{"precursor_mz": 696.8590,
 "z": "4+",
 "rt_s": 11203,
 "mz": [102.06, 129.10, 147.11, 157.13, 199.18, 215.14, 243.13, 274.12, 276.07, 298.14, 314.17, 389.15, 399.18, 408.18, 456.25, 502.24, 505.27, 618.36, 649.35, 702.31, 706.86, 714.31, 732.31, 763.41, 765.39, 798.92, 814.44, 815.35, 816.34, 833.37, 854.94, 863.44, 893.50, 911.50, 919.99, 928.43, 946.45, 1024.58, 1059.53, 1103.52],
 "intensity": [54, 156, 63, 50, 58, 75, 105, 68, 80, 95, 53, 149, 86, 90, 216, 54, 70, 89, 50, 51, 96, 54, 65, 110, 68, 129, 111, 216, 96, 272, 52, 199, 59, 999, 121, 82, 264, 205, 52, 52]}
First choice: KDGN[Deamidated]ASGTTLLEALDC[Carbamidomethyl]ILPPTRPTDK (prob. 90%)
Formula: C118H198N32O43S
Precursor error: +2.1 ppm
Explained intensity: 86%
Observed mass: 2783.407 Da
Stretches of unproven order: K1-T8, C16-I17, P20-D25
Interpreted peaks: 147.11 = y1, 814.44 = y7, 911.50 = y8, 456.25 = y8^2+, 1024.58 = y9, 649.35 = y11^2+, 706.86 = y12^2+, 763.41 = y13^2+, 798.92 = y14^2+, 863.44 = y15^2+, 919.99 = y16^2+, 732.31 = b8, 833.37 = b9, 946.45 = b10, 1059.53 = b11, 129.10 = y1-H2O, 854.94 = y15-NH3^2+, 714.31 = b8-H2O, 815.35 = b9-H2O, 816.34 = b9-NH3, 408.18 = b9-H2O^2+, 928.43 = b10-H2O, 215.14 = int. TL, 243.13 = int. LE, 274.12 = int. C[Carbamidomethyl]I, 276.07 = int. DC[Carbamidomethyl], 314.17 = int. LEA, 389.15 = int. LDC[Carbamidomethyl], 502.24 = int. LDC[Carbamidomethyl]I, 102.06 = imm E

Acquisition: The analysed material came from Homo sapiens. Recorded for this sample: strain: MCF7; material: cell line. The proteins were cleaved with trypsin. Fragmentation mode: HCD.